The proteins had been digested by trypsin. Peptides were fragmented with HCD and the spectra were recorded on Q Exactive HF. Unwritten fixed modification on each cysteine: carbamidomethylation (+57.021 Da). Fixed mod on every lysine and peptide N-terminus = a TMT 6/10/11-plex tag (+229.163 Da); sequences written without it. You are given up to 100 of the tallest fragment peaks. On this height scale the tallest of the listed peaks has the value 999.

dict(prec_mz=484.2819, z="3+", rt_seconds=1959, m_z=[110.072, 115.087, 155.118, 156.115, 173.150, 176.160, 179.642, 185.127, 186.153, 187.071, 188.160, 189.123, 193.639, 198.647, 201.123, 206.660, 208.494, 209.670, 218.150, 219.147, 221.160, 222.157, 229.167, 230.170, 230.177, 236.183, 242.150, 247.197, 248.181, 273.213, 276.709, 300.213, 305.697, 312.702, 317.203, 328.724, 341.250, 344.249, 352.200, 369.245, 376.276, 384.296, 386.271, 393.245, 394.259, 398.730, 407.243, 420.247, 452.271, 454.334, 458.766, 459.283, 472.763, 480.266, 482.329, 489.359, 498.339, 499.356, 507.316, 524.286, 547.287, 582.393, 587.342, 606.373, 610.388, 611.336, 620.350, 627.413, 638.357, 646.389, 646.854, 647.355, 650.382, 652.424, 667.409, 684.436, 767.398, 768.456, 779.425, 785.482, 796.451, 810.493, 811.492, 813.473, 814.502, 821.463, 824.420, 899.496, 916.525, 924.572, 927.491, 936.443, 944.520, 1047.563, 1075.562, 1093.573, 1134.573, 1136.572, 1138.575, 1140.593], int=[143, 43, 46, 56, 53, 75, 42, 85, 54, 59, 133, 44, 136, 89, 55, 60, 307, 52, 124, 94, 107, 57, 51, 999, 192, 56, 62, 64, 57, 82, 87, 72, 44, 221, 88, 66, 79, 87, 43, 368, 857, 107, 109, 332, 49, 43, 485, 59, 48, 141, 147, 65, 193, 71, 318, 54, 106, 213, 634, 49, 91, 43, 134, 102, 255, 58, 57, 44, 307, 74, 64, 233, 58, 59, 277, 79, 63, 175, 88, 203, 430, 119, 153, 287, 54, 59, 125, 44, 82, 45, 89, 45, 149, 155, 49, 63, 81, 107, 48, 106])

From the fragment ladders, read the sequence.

The precursor, m/z 484.2819 with charge state 3+, has neutral mass 1449.824 Da.

With water plus a proton (19.018) as the starting point, the y ladder from the C-terminus reads:
y1 376.276: +357.258 = K(+229.16)
y2 507.316: +131.040 = M
y3 638.357: +131.041 = M
y4 767.398: +129.041 = E
y5 824.420: +57.022 = G
Mass difference, last y ion to MH+: 626.41 = a gap of unknown composition

The b ions, taken from the N-terminus, build up from a proton (1.007):
b1 386.271: +385.264 = R with the terminal +229.16
b2 499.356: +113.085 = L/I
b3 627.413: +128.057 = Q
b4 684.436: +57.023 = G
b5 813.473: +129.037 = E
b6 944.520: +131.047 = M
b7 1075.562: +131.042 = M
Step from the final b ion to the whole peptide (MH+ - H2O): 357.26 = K(+229.16)

Match: RLQGEMMK, calculated mass 1449.820 Da. The steps do not tell L from I, so the letters chosen there are not shown by the ladders.

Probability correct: 99%
Labelled peaks: y1 376.276; y2 507.316; y3 638.357; y4 767.398; y5 824.420; b1 386.271; b1(2+) 193.639; b2 499.356; b3 627.413; b4 684.436; b5 813.473; b5(2+) 407.243; b6 944.520; b6(2+) 472.763; b7 1075.562; y3-H2O 620.350; b2-NH3 482.329; b3-NH3 610.388; b3-NH3(2+) 305.697; b4-NH3 667.409; b5-NH3 796.451; b5-NH3(2+) 398.730; b6-NH3 927.491; a5 785.482; a6 916.525; a7 1047.563; internal GE 187.071; internal LQ 242.150; whole tag 230.170